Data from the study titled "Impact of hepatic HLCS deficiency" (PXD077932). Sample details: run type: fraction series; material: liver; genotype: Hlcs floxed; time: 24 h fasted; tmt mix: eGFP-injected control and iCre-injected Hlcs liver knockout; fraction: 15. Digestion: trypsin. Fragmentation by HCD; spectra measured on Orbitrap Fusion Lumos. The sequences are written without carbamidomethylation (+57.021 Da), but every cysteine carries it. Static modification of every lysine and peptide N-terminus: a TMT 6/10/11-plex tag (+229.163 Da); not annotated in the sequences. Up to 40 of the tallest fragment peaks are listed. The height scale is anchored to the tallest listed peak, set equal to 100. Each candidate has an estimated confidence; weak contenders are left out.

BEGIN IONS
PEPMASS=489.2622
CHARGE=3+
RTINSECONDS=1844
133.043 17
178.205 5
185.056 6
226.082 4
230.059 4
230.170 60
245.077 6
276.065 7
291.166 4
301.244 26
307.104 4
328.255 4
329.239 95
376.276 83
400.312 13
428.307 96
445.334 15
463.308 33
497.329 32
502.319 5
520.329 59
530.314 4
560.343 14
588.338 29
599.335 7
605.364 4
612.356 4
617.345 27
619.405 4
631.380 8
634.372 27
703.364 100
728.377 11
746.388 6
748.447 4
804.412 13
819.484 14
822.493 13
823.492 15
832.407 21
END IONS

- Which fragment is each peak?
  y1 +K 376.28, y2 +S 463.31, y3 +G 520.33, y4 +N 634.37, b1 +V 329.24, b2 +V 428.31, b3 +C 588.34, b4 +D 703.36, b5 +E 832.41, y3-H2O 502.32, y4-NH3 617.35, y5-NH3 746.39, a1 301.24, a2 400.31, a3 560.34, a5 804.41, int(DE) 245.08, int(CD) 276.07, imm(C(cam)) 133.04, cleaved tag 230.17

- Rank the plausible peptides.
  VVCDENGSK (prob. 99%)